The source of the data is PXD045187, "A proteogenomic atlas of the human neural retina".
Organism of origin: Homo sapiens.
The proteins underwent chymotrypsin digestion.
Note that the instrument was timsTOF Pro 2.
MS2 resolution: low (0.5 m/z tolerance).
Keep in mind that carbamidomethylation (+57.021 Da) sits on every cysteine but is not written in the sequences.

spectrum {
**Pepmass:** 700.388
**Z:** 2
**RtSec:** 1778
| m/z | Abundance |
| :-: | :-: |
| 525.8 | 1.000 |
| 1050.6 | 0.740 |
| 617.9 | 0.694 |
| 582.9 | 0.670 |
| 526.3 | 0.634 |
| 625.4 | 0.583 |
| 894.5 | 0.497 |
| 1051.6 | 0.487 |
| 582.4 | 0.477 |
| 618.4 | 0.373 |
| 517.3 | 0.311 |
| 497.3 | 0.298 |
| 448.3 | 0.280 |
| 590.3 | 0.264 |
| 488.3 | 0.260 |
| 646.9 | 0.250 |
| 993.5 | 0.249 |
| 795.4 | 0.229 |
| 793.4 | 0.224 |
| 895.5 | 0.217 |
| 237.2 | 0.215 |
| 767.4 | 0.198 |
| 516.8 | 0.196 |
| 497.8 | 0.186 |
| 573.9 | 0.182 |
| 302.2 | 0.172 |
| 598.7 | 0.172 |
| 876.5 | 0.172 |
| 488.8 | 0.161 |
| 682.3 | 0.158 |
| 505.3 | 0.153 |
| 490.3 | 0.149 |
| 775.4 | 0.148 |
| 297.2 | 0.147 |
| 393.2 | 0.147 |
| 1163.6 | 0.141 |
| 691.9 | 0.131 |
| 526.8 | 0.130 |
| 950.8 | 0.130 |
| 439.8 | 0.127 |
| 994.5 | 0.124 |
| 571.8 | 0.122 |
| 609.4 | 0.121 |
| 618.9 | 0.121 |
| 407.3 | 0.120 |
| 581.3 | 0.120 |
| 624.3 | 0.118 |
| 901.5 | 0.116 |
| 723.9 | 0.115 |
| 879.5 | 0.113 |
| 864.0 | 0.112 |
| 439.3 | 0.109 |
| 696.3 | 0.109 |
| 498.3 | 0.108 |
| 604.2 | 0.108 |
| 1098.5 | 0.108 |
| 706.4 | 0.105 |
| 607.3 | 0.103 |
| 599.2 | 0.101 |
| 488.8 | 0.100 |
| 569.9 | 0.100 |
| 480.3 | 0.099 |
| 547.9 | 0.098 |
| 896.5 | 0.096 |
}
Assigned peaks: 237.2 is y2, 407.3 is y4, 488.3 is y5-H2O, 525.8 is b11(2+), 582.4 is b12(2+), 607.3 is b6-H2O or y6, 617.9 is b13(2+), 625.4 is b6, 775.4 is y8, 793.4 is b8, 876.5 is b9-H2O, 894.5 is b9, 895.5 is b9 13C, 993.5 is b10, 994.5 is b10 13C, 1050.6 is b11, 1051.6 is b11 13C, 1163.6 is b12
What it could be:
* TARPQAPATVGLAF, probability 99%
Mods: none | Formula: C63H102N18O18 | Intensity explained: 44% | Backbone bonds with an ion: 7 of 13 | Source protein: Elongin-B (ELOB, Q15370) | Species: Homo sapiens | Specificity: one end was not made by the enzyme | Stretches of unproven order: T1-A6, P7-A8